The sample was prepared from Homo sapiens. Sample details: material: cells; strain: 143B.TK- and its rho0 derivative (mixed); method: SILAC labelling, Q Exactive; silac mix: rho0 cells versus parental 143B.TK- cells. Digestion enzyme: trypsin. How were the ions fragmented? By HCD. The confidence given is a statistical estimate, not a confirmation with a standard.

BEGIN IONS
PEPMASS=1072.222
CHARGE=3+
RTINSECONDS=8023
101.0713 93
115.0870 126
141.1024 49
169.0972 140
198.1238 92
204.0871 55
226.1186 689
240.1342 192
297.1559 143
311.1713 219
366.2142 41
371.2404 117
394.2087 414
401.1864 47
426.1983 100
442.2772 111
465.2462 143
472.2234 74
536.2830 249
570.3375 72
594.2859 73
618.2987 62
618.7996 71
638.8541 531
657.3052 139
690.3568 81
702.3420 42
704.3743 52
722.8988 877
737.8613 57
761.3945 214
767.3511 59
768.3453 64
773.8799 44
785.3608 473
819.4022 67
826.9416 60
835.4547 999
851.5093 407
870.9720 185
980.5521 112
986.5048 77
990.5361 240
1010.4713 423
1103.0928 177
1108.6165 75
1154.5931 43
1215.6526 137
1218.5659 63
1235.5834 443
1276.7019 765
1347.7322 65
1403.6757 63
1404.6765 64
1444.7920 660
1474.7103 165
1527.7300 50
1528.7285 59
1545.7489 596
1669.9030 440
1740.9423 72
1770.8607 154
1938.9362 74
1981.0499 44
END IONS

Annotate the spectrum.
371.24 -> y3 +PVR; 442.28 -> y4 +A; 570.34 -> y5 +Q; 851.51 -> y8 +PAI; 980.55 -> y9 +E; 1108.62 -> y10 +Q; 1276.70 -> y12 +PA; 638.85 -> y12 2+; 1347.73 -> y13 +A; 1444.79 -> y14 +P; 722.90 -> y14 2+; 1669.90 -> y16 +PQ; 835.45 -> y16 2+; 1740.94 -> y17 +A; 870.97 -> y17 2+; 990.54 -> y20 2+ +PAA; 1103.09 -> y22 2+ +PQ; 1215.65 -> y24 2+ +PQ; 401.19 -> b4; 472.22 -> b5 +A; 657.31 -> b7 +GQ; 785.36 -> b8 +Q; 1010.47 -> b10 +PQ; 1235.58 -> b12 +PQ; 1403.68 -> b14 +PA; 1474.71 -> b15 +A; 1545.75 -> b16 +A; 1770.86 -> b18 +PQ; 1938.94 -> b20 +PA; 826.94 -> y16-NH3 2+; 767.35 -> b8-H2O; 1218.57 -> b12-NH3; 1527.73 -> b16-H2O; 1528.73 -> b16-NH3; 141.10 -> PA-CO internal; 169.10 -> PA internal; 198.12 -> QP-CO internal; 226.12 -> QP internal; 240.13 -> PAA internal; 297.16 -> QPA internal; 311.17 -> PAAA internal; 394.21 -> PQPA internal; 426.20 -> PAQE internal; 465.25 -> PQPAA internal; 536.28 -> PQPAAA internal; 594.29 -> PAPAQE internal; 101.07 -> immonium Q; 1404.68 -> b14 iso1

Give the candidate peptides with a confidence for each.
PTMAAGQQPQPQPAAAPQPAPAQEPAIQAPVR
Assignment confidence: very strong

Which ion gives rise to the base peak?
The signal at m/z 835.4547 corresponds to y16 2+, namely the last 16 residues (PQPAPAQEPAIQAPVR), charge 2+.

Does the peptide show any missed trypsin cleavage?
It has none.

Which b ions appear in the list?
b4, b5, b7, b8, b10, b12, b14, b15, b16, b18 and b20.